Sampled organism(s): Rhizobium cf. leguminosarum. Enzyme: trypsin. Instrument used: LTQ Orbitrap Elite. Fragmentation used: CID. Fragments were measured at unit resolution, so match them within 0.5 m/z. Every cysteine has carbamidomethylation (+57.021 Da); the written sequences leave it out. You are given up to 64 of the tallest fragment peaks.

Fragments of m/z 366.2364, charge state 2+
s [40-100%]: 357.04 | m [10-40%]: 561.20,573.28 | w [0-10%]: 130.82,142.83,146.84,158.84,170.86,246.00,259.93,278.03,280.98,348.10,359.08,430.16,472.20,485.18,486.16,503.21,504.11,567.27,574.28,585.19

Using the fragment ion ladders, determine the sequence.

A precursor at m/z 366.2364 with charge 2+ means a neutral mass of 730.458 Da.

y series, C-terminal residue first, counted from water plus a proton (19.018):
y2 246.00: +226.98 = a gap consistent with A + R, or K/Q + V, or L/I + N
y3 359.08: +113.08 = L/I
y4 472.20: +113.12 = L/I
y5 573.28: +101.08 = T
Taking the last y ion from MH+ leaves 158.19 = a gap consistent with A + S, or G + T

b series, N-terminal end first, starting from the mass of a proton (1.007):
b2 158.84: +157.83 = a gap consistent with A + S, or G + T
b? 486.16: +327.32 = a gap of unknown composition
b? 585.19: +99.03 = V
What is left from the last b ion to MH+ less water: 128.26 = K/Q

Together the steps give [gap 157.83]TLLV(K/Q), with each open stretch written as its mass. Read L as L or I.

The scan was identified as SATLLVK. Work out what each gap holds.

- SA: calculated 158.069, observed 157.83
The peptide's calculated mass is 730.459 Da.

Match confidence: confident
What each peak is:
130.82,a2
158.84,b2
246.00,y2
357.04,precursor-H2O++
359.08,y3
472.20,y4
486.16,b5
573.28,y5
574.28,y5 isotope
585.19,b6